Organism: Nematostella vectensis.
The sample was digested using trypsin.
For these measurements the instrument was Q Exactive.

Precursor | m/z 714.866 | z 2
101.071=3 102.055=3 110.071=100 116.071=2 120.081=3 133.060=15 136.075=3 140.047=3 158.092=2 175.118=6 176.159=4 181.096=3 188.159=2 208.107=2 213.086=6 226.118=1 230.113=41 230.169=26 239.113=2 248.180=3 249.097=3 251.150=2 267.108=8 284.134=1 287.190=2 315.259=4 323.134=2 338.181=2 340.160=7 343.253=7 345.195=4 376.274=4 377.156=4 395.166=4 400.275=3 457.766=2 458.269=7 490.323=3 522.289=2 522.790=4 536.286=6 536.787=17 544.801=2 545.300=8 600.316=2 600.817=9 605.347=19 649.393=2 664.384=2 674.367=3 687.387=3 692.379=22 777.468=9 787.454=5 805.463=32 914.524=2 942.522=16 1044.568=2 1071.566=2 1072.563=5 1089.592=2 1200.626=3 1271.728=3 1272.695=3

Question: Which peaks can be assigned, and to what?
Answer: y1+ at 133.060; y2+ at 230.113; b1+ at 343.253; b2+ at 490.323; b3+ at 605.347; b4+ at 692.379; b5+ at 805.463; b6+ at 942.522; b7+ at 1071.566; b7++ at 536.286; b8++ at 600.316; y2-NH3+ at 213.086; y3-H2O+ at 340.160; b4-H2O+ at 674.367; b5-H2O+ at 787.454; a1+ at 315.259; a4+ at 664.384; a5+ at 777.468; a6+ at 914.524; int QP at 226.118; int HE-CO at 239.113; int HE-H2O at 249.097; int LH at 251.150; int HE at 267.108; int SLH at 338.181; int HEQ-H2O at 377.156; int HEQ at 395.166; immonium Q at 101.071; immonium E at 102.055; immonium H at 110.071; immonium F at 120.081; tag ion at 230.169

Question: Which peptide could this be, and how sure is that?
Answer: (+229.16)-IFDSLHEQPN
Posterior probability: 0.90

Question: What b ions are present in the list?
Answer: b1, b2, b3, b4, b5, b6, b7 and b8.

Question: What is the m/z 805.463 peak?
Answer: At m/z 805.463: b5+, corresponding to the first 5 residues (IFDSL), charge 1+.

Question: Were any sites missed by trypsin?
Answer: None were missed.

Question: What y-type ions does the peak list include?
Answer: y1 and y2.